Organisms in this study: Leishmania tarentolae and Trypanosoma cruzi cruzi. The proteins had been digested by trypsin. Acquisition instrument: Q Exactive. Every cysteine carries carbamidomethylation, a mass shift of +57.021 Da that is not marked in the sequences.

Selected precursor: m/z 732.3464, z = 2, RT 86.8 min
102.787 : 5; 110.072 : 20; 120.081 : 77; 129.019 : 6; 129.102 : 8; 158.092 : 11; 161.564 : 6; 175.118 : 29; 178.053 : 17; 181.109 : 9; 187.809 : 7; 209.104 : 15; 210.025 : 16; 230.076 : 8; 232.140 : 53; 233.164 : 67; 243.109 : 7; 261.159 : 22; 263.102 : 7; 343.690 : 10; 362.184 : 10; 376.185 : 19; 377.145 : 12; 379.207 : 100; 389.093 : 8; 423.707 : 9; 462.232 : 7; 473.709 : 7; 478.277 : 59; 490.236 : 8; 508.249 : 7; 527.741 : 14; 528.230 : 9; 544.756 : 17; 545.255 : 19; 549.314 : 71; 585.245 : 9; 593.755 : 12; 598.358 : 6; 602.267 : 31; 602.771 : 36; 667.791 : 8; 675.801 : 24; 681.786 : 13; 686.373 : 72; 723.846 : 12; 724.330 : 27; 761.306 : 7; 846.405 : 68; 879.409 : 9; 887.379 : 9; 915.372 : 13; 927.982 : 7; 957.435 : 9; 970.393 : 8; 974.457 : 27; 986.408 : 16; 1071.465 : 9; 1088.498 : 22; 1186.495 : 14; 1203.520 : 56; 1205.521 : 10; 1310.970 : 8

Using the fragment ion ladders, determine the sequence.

Taking the precursor at m/z 732.3464 with its charge of 2+, we get a neutral mass of 1462.678 Da.

y ladder, read from the C-terminal end, beginning with water plus a proton (19.018):
y1 175.118: +156.100 = R
y2 232.140: +57.022 = G
y3 379.207: +147.067 = F
y4 478.277: +99.070 = V
y5 549.314: +71.037 = A
y6 686.373: +137.059 = H
y7 846.405: +160.032 = C(+57.02)
y8 974.457: +128.052 = Q
y9 1088.498: +114.041 = N
y10 1203.520: +115.022 = D
Whole peptide (MH+) minus the last y ion: 260.17 = a mass that would fit F + L/I

b series | from N-terminus | start H+ (1.007):
b2 261.159: +260.152 = a mass that would fit F + L/I
b3 376.185: +115.026 = D
b4 490.236: +114.051 = N
b? 915.372: +425.136 = an unassigned stretch
b? 986.408: +71.036 = A

Reading, N- to C-terminus: (260.152 Da)DNQCHAVFGR (unresolved stretches are given as masses).

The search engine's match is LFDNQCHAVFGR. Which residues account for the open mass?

260.152 = LF (calculated 260.152)
Total: 1462.678 Da calculated, 1462.678 Da from the precursor.

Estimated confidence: very high, 99%
What each peak is:
- 379.207: y3
- 120.081: immonium F
- 686.373: y6
- 549.314: y5
- 846.405: y7
- 233.164: a2
- 478.277: y4
- 1203.520: y10
- 232.140: y2
- 602.771: y10++ isotope
- 602.267: y10++
- 175.118: y1
- 974.457: y8
- 675.801: y11++
- 1088.498: y9
- 261.159: b2
- 110.072: immonium H
- 545.255: y9++ isotope
- 376.185: b3
- 544.756: y9++
- 986.408: b8
- 209.104: internal-HA
- 1186.495: y10-NH3
- 915.372: b7
- 593.755: y10-NH3++
- 377.145: internal-FDN
- 158.092: y1-NH3
- 343.690: y6++
- 362.184: y3-NH3
- 181.109: internal-HA-CO
- 887.379: a7
- 957.435: y8-NH3
- 1071.465: y9-NH3
- 423.707: y7++
- 490.236: b4
- 230.076: internal-DN
- 263.102: internal-FD
- 462.232: a4
- 243.109: internal-NQ